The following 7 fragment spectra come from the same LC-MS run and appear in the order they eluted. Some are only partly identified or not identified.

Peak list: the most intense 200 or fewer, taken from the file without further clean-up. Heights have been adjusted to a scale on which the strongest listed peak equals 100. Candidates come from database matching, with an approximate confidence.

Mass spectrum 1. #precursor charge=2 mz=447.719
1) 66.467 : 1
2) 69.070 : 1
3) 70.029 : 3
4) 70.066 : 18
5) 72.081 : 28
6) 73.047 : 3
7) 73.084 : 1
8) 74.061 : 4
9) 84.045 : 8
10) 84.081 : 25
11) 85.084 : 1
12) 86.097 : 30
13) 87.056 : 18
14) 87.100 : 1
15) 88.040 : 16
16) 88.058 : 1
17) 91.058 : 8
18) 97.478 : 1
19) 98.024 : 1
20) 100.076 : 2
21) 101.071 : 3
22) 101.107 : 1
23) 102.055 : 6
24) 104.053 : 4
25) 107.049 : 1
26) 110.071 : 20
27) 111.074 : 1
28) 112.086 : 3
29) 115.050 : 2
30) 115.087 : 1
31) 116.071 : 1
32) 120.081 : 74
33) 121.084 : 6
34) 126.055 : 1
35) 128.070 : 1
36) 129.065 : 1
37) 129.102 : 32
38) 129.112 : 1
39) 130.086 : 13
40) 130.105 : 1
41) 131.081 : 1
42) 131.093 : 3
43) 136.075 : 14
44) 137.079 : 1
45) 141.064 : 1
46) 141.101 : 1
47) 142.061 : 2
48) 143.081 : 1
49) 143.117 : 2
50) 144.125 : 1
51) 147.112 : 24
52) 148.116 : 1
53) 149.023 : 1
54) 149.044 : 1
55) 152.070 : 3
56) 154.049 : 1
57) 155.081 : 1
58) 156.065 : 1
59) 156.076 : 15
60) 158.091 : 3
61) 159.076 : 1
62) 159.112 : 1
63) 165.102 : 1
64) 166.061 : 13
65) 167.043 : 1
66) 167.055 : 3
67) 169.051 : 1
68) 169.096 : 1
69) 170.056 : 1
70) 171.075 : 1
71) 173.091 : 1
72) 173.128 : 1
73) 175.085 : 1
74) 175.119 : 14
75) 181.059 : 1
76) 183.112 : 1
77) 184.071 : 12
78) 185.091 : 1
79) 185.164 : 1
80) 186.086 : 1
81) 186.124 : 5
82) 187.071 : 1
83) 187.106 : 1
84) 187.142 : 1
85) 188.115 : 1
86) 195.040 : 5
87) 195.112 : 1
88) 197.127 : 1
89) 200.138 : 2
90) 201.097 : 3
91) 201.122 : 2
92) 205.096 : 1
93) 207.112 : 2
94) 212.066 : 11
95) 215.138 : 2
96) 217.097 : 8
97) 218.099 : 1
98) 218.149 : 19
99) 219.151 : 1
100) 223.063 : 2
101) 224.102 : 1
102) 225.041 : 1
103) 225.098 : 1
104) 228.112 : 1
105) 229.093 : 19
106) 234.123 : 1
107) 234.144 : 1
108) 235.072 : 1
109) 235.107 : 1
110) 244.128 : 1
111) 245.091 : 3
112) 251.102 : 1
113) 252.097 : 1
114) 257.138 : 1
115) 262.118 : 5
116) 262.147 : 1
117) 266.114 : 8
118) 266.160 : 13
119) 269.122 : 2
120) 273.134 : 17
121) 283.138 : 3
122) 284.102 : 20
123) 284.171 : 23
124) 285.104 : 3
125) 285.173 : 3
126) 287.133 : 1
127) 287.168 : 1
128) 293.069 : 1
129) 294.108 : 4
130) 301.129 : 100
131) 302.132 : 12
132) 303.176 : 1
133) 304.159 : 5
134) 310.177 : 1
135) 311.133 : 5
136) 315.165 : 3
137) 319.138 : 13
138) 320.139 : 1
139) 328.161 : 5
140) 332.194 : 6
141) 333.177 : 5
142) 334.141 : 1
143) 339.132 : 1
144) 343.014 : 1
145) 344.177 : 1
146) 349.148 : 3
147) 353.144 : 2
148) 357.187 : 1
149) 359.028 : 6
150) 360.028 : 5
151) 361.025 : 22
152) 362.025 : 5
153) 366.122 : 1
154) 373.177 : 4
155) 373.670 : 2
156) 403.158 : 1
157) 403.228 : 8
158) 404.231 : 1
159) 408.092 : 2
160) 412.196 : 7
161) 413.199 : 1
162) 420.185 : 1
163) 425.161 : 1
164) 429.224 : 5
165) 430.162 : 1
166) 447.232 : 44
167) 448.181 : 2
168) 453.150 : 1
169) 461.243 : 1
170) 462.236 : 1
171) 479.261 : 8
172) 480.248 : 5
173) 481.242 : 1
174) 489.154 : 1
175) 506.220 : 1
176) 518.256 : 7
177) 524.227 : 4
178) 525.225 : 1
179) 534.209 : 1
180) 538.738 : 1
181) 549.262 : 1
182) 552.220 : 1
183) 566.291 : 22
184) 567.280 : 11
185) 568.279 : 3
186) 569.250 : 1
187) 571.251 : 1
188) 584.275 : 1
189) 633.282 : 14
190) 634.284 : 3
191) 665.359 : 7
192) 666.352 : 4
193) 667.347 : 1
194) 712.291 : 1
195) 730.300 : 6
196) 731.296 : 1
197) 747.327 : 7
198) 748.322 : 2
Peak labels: 147.112 = y(1); 218.149 = y(2); 333.177 = y(3); 480.248 = y(4); 567.280 = y(5); 666.352 = y(6); 229.093 = b(2); 328.161 = b(3); 129.102 = y(1)-H2O; 130.086 = y(1)-NH3; 200.138 = y(2)-H2O; 201.122 = y(2)-NH3; 315.165 = y(3)-H2O; 462.236 = y(4)-H2O; 549.262 = y(5)-H2O; 212.066 = b(2)-NH3; 311.133 = b(3)-NH3; 87.056 = a(1); 201.097 = a(2); 334.141 = int. FN[Deamidated]A; 72.081 = imm(V); 84.081 = imm(K-NH3); 101.107 = imm(K); 120.081 = imm(F); 73.084 = imm(V) M+1; 85.084 = imm(K-NH3) M+1; 88.058 = a(1) M+1; 121.084 = imm(F) M+1; 130.105 = y(1)-H2O M+1; 148.116 = y(1) M+1; 219.151 = y(2) M+1; 568.279 = y(5) M+1
ID: NNVSFN[Deamidated]AK 90%
Monoisotopic mass: 893.4243 Da; Intensity explained: 30%

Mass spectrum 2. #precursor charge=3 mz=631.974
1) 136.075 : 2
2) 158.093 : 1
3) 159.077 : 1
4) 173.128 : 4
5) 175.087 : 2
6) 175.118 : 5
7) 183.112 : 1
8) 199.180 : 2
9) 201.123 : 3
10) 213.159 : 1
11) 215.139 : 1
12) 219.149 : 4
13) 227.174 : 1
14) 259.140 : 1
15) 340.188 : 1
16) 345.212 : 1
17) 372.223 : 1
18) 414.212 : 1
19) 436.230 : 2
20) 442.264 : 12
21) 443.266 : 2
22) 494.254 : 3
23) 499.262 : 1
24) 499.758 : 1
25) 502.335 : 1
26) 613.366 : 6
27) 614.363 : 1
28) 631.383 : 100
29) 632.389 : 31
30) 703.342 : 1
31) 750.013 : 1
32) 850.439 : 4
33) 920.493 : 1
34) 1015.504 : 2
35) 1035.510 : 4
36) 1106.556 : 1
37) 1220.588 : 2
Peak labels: 175.118 = y(1); 436.230 = y(3); 920.493 = y(7); 1035.510 = y(8); 1106.556 = y(9); 1220.588 = y(10); 703.342 = y(12)^2; 201.123 = b(2); 158.093 = y(1)-NH3; 183.112 = b(2)-H2O; 173.128 = a(2)
ID: LSSAENANADLENKFNR selected as M+1 99%
Monoisotopic mass: 1891.9024 Da; Intensity explained: 12%

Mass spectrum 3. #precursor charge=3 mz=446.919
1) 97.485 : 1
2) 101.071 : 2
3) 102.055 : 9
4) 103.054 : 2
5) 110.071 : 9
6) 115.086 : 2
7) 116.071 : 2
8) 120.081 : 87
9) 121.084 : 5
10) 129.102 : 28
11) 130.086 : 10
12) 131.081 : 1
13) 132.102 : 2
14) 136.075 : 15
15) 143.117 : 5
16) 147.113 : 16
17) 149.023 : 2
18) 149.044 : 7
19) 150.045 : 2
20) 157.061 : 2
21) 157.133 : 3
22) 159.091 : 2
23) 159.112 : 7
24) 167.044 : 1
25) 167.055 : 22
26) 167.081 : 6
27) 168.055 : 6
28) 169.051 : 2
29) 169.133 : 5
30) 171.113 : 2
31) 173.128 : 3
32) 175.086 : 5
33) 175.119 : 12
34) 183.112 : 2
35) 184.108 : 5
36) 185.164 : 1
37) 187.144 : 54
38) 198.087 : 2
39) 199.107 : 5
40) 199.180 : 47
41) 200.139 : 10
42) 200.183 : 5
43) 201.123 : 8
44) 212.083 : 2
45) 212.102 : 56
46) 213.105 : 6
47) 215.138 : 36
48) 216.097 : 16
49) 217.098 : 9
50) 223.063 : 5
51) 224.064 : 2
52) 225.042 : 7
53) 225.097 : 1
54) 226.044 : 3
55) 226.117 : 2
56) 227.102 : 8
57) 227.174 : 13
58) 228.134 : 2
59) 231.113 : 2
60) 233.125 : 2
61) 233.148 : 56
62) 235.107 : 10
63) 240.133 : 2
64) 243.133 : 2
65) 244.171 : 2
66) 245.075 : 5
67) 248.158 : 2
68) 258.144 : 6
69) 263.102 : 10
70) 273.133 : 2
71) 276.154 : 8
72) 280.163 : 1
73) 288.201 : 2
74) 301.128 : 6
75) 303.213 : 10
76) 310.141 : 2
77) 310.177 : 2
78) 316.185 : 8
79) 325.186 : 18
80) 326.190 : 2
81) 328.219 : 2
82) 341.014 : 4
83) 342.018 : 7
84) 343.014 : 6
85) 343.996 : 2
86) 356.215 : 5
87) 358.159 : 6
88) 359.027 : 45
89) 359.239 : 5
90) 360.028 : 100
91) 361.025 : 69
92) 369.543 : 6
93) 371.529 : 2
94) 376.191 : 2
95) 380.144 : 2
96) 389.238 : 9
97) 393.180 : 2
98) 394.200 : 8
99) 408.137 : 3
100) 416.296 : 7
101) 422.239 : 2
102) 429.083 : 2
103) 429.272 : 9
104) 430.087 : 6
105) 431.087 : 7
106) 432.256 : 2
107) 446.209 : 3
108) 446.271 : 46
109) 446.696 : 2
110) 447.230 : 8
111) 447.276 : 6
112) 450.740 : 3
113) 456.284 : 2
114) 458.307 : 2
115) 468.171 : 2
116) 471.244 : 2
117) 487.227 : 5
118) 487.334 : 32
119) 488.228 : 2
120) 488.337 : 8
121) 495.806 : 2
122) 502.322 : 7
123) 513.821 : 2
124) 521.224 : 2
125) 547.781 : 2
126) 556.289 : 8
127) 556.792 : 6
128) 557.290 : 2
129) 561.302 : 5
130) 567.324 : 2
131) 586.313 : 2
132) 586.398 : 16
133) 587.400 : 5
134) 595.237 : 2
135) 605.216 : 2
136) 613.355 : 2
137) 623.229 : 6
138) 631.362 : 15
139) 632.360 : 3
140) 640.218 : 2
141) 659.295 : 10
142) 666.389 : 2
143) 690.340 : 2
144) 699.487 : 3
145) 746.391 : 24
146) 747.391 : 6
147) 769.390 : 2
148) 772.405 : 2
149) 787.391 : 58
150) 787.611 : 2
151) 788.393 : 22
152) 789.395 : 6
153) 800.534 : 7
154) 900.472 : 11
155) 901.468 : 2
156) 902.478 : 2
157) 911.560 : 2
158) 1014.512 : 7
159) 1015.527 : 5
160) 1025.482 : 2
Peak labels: 147.113 = y(1); 303.213 = y(2); 432.256 = y(3); 561.302 = y(4); 690.340 = y(5); 787.391 = y(6); 394.200 = y(6)^2; 900.472 = y(7); 450.740 = y(7)^2; 1014.512 = y(8); 556.289 = y(9)^2; 227.174 = b(2); 129.102 = y(1)-H2O; 130.086 = y(1)-NH3; 769.390 = y(6)-H2O; 547.781 = y(9)-NH3^2; 199.180 = a(2); 102.055 = imm(E); 200.183 = a(2) M+1; 556.792 = y(9)^2 M+1; 557.290 = y(9)^2 M+2; 788.393 = y(6) M+1; 789.395 = y(6) M+2; 901.468 = y(7) M+1; 902.478 = y(7) M+2
ID: LLPNLPEEERK selected as M+1 99%
Monoisotopic mass: 1336.7351 Da; Intensity explained: 20%

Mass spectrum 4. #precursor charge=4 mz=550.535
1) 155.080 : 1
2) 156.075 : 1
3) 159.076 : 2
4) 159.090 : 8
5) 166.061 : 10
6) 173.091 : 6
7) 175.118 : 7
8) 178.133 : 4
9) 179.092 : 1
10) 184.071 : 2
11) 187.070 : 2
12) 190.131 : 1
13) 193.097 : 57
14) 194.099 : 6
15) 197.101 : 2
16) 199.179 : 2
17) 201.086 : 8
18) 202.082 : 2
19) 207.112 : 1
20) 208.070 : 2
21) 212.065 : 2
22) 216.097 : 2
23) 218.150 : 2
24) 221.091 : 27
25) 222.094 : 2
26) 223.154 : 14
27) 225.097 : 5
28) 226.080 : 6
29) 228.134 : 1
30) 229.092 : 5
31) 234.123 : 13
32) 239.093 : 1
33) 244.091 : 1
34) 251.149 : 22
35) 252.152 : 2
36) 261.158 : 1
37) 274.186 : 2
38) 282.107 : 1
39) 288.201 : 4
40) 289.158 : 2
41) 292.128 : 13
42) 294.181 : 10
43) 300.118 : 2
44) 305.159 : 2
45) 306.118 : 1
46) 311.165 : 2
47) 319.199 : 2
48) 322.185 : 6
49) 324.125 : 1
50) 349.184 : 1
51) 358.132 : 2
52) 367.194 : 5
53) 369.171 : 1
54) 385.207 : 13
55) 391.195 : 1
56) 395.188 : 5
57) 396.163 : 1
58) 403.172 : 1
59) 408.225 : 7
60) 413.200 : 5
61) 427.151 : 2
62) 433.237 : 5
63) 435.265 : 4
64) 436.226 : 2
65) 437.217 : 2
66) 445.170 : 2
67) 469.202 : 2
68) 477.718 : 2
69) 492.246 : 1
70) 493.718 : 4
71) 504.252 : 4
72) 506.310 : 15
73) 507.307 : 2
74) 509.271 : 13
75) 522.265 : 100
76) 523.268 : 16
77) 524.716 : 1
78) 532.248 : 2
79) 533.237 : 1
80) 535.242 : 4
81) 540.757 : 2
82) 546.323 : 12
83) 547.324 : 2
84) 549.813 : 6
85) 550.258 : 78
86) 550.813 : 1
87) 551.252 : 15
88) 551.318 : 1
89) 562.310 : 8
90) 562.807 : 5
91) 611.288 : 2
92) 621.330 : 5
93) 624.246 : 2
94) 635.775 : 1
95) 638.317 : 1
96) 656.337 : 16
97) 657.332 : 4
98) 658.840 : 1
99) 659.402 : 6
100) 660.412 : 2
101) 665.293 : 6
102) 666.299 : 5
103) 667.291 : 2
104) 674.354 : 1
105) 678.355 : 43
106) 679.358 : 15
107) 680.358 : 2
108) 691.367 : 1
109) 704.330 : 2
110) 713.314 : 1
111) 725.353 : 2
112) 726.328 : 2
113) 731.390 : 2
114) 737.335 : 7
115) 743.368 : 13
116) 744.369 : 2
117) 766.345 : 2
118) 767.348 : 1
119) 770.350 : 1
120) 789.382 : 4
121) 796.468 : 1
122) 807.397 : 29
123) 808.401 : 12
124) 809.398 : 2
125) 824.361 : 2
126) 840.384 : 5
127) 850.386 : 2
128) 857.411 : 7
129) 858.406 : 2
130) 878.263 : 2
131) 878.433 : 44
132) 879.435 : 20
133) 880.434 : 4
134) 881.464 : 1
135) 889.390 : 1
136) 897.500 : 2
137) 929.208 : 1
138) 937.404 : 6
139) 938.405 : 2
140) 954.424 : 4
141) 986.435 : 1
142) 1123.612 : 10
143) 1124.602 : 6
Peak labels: 218.150 = y(2); 319.199 = y(3); 433.237 = y(4); 546.323 = y(5); 659.402 = y(6); 796.468 = y(7); 897.500 = y(8); 1123.612 = y(10); 562.310 = y(10)^2; 674.354 = y(12)^2; 251.149 = b(2); 437.217 = b(4); 737.335 = b(6); 369.171 = b(6)^2; 391.195 = b(10)^3; 223.154 = a(2); 159.090 = imm(W); 252.152 = b(2) M+1; 547.324 = y(5) M+1; 562.807 = y(10)^2 M+1
ID: LHGEWNLSHPETHIINTAK selected as M+2 90%
Monoisotopic mass: 2196.1076 Da; Intensity explained: 12%

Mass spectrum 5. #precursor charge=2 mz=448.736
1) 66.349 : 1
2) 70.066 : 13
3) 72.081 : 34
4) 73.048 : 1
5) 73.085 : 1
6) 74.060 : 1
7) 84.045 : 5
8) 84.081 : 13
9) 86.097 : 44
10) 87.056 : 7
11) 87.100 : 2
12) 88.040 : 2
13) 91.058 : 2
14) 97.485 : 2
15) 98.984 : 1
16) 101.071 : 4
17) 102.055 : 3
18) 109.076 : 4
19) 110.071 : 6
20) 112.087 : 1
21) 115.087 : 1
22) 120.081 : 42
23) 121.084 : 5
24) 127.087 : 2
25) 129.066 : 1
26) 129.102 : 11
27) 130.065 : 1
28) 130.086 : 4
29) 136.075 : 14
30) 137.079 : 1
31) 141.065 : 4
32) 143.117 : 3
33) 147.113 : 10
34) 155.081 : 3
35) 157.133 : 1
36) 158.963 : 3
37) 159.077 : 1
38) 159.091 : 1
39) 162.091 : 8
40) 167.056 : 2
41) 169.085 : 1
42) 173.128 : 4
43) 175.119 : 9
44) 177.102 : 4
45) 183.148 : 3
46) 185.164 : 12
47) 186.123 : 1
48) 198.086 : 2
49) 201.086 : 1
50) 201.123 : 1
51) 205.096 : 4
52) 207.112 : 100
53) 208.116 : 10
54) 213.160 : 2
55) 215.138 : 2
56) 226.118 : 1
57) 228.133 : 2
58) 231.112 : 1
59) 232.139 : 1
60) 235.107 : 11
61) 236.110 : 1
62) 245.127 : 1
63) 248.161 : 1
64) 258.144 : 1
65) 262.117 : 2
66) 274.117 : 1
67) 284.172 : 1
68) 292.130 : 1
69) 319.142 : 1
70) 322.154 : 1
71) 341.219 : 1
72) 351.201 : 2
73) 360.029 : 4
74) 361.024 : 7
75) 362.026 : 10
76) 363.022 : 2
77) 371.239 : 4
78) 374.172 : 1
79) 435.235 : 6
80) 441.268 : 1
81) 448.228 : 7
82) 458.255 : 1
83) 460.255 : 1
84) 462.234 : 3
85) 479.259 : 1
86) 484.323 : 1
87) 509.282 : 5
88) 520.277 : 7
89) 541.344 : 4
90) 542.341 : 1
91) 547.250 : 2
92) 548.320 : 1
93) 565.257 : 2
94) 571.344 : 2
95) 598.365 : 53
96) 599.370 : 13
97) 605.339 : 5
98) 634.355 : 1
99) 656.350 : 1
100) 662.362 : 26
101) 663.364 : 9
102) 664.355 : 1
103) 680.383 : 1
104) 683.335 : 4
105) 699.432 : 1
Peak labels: 175.119 = y(1); 322.154 = y(2); 435.235 = y(3); 548.320 = y(4); 605.339 = y(5); 662.362 = y(6); 235.107 = b(2); 292.130 = b(3); 462.234 = b(5); 371.239 = y(3)-CH4SO; 484.323 = y(4)-CH4SO; 541.344 = y(5)-CH4SO; 598.365 = y(6)-CH4SO; 274.117 = b(3)-H2O; 207.112 = a(2); 177.102 = int. FG-CO; 205.096 = int. FG; 228.133 = int. GGL; 262.117 = int. FGG; 341.219 = int. GGLL; 86.097 = imm(L/I); 112.087 = imm(R-NH3); 120.081 = imm(F); 87.100 = imm(L/I) M+1; 121.084 = imm(F) M+1; 208.116 = a(2) M+1; 236.110 = b(2) M+1; 599.370 = y(6)-CH4SO M+1; 663.364 = y(6) M+1
ID: SFGGLLM[Oxidation]R 75%

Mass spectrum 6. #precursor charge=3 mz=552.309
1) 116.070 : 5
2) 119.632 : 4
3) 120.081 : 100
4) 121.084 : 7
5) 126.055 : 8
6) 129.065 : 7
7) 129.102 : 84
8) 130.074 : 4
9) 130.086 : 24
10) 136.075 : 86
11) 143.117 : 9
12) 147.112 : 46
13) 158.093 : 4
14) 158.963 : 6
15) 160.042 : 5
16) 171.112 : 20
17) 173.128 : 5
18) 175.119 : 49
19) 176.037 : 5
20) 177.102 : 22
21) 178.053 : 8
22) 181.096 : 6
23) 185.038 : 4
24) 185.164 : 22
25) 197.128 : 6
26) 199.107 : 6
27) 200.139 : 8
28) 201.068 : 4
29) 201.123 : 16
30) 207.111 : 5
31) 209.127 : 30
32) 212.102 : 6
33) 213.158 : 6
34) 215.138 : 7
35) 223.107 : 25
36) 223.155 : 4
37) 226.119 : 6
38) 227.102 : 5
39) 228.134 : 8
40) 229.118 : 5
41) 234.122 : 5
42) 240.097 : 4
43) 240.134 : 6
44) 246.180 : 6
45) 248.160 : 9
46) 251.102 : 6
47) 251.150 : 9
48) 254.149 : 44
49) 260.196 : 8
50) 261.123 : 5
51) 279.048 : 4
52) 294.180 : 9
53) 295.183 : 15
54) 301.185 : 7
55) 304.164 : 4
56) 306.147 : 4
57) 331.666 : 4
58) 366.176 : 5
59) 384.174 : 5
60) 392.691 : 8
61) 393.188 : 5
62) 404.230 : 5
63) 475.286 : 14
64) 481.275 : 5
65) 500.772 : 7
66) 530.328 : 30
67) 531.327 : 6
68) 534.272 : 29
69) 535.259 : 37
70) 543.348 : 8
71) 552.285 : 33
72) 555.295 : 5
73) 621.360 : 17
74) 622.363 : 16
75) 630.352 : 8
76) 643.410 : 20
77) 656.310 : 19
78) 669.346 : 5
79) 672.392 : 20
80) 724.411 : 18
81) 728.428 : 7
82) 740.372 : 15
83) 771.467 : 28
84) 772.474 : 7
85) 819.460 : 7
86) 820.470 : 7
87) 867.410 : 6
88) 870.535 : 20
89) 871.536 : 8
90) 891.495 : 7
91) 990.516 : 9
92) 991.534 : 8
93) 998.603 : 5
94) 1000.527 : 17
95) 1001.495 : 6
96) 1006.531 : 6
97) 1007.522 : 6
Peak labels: 175.119 = y(1); 304.164 = y(2); 209.127 = y(3)^2; 530.328 = y(4); 643.410 = y(5); 771.467 = y(6); 870.535 = y(7); 998.603 = y(8); 656.310 = b(5); 392.691 = b(6)^2; 158.093 = y(1)-NH3; 240.134 = b(2)-H2O; 384.174 = b(6)-NH3^2; 120.081 = imm(F); 121.084 = imm(F) M+1; 393.188 = b(6)^2 M+1; 531.327 = y(4) M+1; 772.474 = y(6) M+1; 871.536 = y(7) M+1
ID: KENFHQVQILLER selected as M+1 99%
Monoisotopic mass: 1652.8998 Da; Intensity explained: 27%

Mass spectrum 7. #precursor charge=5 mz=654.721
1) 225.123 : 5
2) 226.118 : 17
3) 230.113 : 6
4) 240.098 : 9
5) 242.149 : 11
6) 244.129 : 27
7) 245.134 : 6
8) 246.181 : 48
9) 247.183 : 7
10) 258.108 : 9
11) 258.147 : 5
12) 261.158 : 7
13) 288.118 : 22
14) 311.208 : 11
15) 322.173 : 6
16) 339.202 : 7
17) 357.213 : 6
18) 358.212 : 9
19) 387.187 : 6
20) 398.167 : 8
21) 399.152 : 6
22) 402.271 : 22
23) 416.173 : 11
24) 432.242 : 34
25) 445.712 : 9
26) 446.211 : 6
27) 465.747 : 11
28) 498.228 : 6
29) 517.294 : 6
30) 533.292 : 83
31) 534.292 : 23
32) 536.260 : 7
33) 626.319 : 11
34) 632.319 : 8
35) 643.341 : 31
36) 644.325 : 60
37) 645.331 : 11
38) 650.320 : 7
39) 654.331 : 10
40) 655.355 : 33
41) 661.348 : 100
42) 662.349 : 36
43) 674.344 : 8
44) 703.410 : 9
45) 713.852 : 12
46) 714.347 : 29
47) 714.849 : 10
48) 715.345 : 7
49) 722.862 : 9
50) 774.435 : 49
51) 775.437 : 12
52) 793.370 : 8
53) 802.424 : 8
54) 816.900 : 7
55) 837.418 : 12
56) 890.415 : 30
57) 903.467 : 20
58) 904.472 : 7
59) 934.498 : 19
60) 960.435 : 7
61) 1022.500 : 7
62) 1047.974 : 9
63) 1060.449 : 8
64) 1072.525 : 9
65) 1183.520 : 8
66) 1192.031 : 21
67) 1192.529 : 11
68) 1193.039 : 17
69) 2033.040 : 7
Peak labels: 246.181 = y(2); 432.242 = y(4); 533.292 = y(5); 661.348 = y(6); 774.435 = y(7); 244.129 = b(3); 357.213 = b(4); 1192.031 = b(22)^2; 258.147 = y(5)-H2O^2; 643.341 = y(6)-H2O; 644.325 = y(6)-NH3; 322.173 = y(6)-H2O^2; 226.118 = b(3)-H2O; 339.202 = b(4)-H2O; 1183.520 = b(22)-NH3^2; 230.113 = int. QT; 242.149 = int. IQ; 288.118 = int. TGE; 387.187 = int. TGEV; 245.134 = b(3) M+1; 247.183 = y(2) M+1; 534.292 = y(5) M+1; 645.331 = y(6)-NH3 M+1; 662.349 = y(6) M+1; 775.437 = y(7) M+1; 1192.529 = b(22)^2 M+1; 1193.039 = b(22)^2 M+2
ID: AATLYC[Methylthio]LSHGHKPYAIM[Oxidation]N[Deamidated]GFSGLIQTGEVK 90%
Monoisotopic mass: 3268.5719 Da; Intensity explained: 60%

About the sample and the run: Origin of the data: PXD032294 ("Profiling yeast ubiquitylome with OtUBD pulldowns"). The sample was sourced from Saccharomyces cerevisiae. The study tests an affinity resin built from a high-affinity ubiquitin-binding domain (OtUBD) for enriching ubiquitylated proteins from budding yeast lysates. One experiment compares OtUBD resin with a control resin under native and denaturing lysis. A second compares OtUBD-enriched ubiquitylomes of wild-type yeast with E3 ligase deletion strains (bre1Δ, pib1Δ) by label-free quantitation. Enzymatic digestion was performed using trypsin. The peptides were measured on Q Exactive.